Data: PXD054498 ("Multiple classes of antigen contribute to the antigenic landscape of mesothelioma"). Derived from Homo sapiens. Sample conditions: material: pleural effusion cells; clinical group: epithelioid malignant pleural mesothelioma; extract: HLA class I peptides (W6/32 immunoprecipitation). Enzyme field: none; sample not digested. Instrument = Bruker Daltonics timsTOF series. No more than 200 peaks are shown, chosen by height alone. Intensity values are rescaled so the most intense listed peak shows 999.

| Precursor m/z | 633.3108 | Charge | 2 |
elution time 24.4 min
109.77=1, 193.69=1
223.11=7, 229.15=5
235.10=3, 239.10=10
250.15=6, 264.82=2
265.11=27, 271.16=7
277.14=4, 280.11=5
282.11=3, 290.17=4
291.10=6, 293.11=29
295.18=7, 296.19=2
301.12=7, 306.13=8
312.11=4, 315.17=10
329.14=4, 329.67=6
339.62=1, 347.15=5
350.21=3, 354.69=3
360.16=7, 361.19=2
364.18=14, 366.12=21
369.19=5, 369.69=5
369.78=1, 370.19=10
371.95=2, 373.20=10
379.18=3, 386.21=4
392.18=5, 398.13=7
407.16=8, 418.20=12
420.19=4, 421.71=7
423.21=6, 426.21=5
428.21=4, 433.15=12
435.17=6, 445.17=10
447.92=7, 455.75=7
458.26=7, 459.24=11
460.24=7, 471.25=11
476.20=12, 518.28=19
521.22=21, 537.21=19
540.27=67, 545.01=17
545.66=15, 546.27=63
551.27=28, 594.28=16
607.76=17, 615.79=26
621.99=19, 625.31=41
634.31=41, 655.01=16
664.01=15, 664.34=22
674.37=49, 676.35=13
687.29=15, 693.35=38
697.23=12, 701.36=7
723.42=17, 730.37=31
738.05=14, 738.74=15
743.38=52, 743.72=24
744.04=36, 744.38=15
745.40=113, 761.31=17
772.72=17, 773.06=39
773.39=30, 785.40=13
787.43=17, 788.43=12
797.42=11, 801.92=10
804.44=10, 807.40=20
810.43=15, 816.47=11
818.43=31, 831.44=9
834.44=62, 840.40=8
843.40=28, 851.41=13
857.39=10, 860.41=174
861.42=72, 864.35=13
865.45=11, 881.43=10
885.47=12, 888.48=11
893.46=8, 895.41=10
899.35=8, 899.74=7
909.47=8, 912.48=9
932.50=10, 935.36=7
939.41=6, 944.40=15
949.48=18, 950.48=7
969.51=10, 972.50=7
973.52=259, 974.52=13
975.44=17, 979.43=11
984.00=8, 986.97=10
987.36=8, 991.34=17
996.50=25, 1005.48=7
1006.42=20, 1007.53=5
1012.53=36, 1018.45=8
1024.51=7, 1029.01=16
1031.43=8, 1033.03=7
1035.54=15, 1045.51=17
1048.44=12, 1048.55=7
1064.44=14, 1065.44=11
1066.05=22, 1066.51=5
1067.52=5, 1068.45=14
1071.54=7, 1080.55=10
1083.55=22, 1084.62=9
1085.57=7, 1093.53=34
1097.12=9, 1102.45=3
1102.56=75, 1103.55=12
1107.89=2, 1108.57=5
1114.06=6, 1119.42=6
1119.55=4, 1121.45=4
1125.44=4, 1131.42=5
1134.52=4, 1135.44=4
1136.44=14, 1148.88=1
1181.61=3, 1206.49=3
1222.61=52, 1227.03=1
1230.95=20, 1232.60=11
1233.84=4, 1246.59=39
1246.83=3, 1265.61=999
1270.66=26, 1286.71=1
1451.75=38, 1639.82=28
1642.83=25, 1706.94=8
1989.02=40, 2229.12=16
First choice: YELDAKQGRW (confidence 99%)
Modified residues: none | Precursor mass error: -10.3 ppm | Bonds covered: 7 of 9 | From protein: Acid ceramidase (ASAH1, Q13510) | Taxon: Homo sapiens | Stretches of unproven order: Q7-G8, R9-W10
Fragment matches: 361.19 y2, 546.27 y4, 674.37 y5, 745.40 y6, 373.20 y6^2, 860.41 y7, 973.52 y8, 1102.56 y9, 293.11 b2, 521.22 b4, 843.40 y7-NH3, 421.71 y7-H2O^2, 265.11 a2, 1265.61 p, 315.17 DAK internal, 861.42 y7 13C, 974.52 y8 13C, 1103.55 y9 13C